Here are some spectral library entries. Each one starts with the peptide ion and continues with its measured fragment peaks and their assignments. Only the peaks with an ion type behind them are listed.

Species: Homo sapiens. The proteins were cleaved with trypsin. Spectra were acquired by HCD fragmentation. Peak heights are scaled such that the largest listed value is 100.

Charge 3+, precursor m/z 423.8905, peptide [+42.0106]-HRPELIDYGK
934.483 = 3 "y8"
903.467 = 44 "b7"
885.451 = 6 "b7-H2O"
708.392 = 6 "y6"
675.355 = 30 "b5"
657.343 = 7 "b5-H2O"
647.362 = 5 "a5"
595.307 = 15 "y5"
568.296 = 7 "PELID internal"
562.274 = 22 "b4"
545.797 = 14 "y9²⁺"
545.242 = 4 "b4-NH3"
534.275 = 3 "a4"
482.223 = 25 "y4"
467.747 = 6 "y8²⁺"
452.236 = 100 "b7²⁺"
443.231 = 24 "b7-H2O²⁺"
417.886 = 22 "precursor-H2O³⁺"
394.723 = 13 "b6²⁺"
367.197 = 48 "y3"
338.181 = 24 "b5²⁺"
336.174 = 4 "b2"
329.173 = 3 "b5-H2O²⁺"
281.640 = 21 "b4²⁺"
279.097 = 6 "DY internal"
272.633 = 3 "b4-H2O²⁺"
251.102 = 10 "DY-CO internal"
229.118 = 4 "ID internal"
227.102 = 4 "PE internal"
204.134 = 40 "y2"
187.107 = 4 "y2-NH3"
186.123 = 9 "y2-H2O"
168.592 = 10 "b2²⁺"
152.081 = 16 "a1"
147.112 = 33 "y1"
136.075 = 77 "imm Y"
130.086 = 31 "y1-NH3"
129.102 = 49 "y1-H2O"
Estimated confidence: almost certain, 99%

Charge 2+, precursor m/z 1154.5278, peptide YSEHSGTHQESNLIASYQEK
1583.709 = 36 "b14"
1566.659 = 15 "b14-NH3"
1470.619 = 41 "b13"
1357.538 = 21 "b12"
1281.614 = 16 "y11"
1156.468 = 21 "b10"
1152.575 = 14 "y10"
1146.020 = 33 "precursor-NH3²⁺"
1145.510 = 20 "precursor-H2O²⁺"
1027.416 = 25 "b9"
899.363 = 25 "b8"
871.365 = 21 "a8"
862.384 = 14 "b16-H2O²⁺"
838.429 = 27 "y7"
827.873 = 13 "b15²⁺"
792.364 = 13 "b14²⁺"
762.302 = 20 "b7"
744.291 = 14 "b7-H2O"
735.817 = 62 "b13²⁺"
727.299 = 14 "b13-NH3²⁺"
726.811 = 23 "b13-H2O²⁺"
725.347 = 100 "y6"
679.272 = 34 "b12²⁺"
670.268 = 21 "b12-H2O²⁺"
661.259 = 22 "b6"
654.310 = 80 "y5"
604.236 = 24 "b5"
567.277 = 59 "y4"
517.203 = 20 "b4"
489.208 = 21 "a4"
404.214 = 37 "y3"
387.188 = 46 "y3-NH3"
386.203 = 24 "y3-H2O"
379.161 = 14 "SYQ internal"
292.130 = 28 "YQ internal"
276.155 = 34 "y2"
258.145 = 21 "y2-H2O"
258.109 = 20 "QE internal"
223.108 = 16 "a2"
147.113 = 13 "y1"
136.076 = 17 "imm Y"
129.102 = 18 "y1-H2O"
110.071 = 24 "imm H"
Estimated confidence: almost certain, 99%